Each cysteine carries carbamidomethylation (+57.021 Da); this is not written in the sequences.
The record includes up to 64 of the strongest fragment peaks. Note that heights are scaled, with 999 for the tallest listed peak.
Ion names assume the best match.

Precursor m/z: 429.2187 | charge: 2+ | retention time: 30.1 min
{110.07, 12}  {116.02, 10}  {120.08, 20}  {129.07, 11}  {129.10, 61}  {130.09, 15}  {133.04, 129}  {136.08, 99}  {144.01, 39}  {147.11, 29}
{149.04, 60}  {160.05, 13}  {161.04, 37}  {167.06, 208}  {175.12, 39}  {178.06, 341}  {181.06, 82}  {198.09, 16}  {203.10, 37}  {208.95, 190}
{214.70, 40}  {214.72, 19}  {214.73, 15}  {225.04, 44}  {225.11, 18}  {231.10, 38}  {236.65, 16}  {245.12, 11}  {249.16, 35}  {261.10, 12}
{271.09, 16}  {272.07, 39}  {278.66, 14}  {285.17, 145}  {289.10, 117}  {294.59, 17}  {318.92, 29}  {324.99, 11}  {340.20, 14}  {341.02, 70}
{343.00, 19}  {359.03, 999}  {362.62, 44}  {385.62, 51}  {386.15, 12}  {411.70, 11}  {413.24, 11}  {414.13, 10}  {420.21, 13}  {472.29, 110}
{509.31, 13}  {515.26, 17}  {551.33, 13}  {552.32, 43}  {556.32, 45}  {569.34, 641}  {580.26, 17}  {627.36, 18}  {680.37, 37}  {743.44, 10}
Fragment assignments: 175.12: y1; 472.29: y4; 236.65: y4++; 569.34: y5; 285.17: y5++; 289.10: b2; 386.15: b3; 245.12: y2-NH3; 551.33: y5-H2O; 552.32: y5-NH3; 680.37: y6-NH3; 340.20: y6-H2O++; 271.09: b2-H2O; 272.07: b2-NH3; 133.04: a1; 261.10: a2; 420.21: parent-H2O++
Leading candidate: CQPPLSR
Conf.: 0.90
Elemental formula: C35H60N12O11S | Error: +0.4 ppm | Cleavages seen: 3 of 6 | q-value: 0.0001 | Protein: rRNA N(6)-adenosine-methyltransferase ZCCHC4 (Zcchc4, Q8BKW4) | Position in protein: 97-103 | Taxon: Mus musculus | Observed mass: 856.423 Da | Stretches of unproven order: C1-Q2, P4-S6

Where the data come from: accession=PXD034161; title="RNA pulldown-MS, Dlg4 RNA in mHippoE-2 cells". Sample origin: Mus musculus. The study seeks RNA-binding proteins that prefer m6A-modified RNA, using a biotinylated RNA bait from a known m6A site in the Dlg4 (PSD-95) mRNA 3'-UTR. Lysates of a mouse hippocampal cell line were pulled down with m6A-RNA, unmodified A-RNA or no RNA, and the eluates were compared by proteomics. Conditions of this sample: strain: mHippoE-2; material: hippocampal cell line lysate; extract: RNA pulldown, streptavidin-agarose, biotin elution. Proteins were proteolysed with trypsin. Acquired on Q Exactive HF.